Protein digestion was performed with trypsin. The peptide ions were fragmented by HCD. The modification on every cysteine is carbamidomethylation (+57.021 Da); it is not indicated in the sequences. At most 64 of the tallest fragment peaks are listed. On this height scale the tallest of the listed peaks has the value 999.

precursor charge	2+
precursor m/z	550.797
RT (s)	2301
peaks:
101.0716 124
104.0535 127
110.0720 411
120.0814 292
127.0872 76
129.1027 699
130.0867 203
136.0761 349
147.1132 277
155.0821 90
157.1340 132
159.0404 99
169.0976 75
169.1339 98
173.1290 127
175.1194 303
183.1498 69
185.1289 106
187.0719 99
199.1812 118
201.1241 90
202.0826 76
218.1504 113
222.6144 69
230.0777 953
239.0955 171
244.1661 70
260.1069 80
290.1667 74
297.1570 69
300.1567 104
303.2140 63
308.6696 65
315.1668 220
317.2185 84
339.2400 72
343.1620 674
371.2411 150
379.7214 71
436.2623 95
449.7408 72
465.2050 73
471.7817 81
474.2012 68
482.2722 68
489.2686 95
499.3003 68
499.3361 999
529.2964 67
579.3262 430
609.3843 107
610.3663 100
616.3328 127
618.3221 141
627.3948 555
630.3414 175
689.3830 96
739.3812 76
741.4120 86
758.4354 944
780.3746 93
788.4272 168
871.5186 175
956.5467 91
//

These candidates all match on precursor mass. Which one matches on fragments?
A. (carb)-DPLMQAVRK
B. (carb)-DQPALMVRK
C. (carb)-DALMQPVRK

C
Matched b and y ions: 4 for A, 4 for B and 13 for C.

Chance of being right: 99%
What each peak is: 101.0716 (imm. Q) | 104.0535 (imm. M) | 129.1027 (y1-H2O) | 130.0867 (y1-NH3) | 147.1132 (y1) | 157.1340 (int AL-CO) | 159.0404 (b1) | 185.1289 (int AL) | 202.0826 (a2) | 230.0777 (b2) | 260.1069 (int MQ) | 303.2140 (y2) | 315.1668 (a3) | 343.1620 (b3) | 379.7214 (y6(2+)) | 436.2623 (y7(2+)) | 471.7817 (y8(2+)) | 474.2012 (b4) | 499.3361 (y4) | 610.3663 (y5-NH3) | 627.3948 (y5) | 741.4120 (y6-NH3) | 758.4354 (y6) | 780.3746 (b7-H2O) | 871.5186 (y7)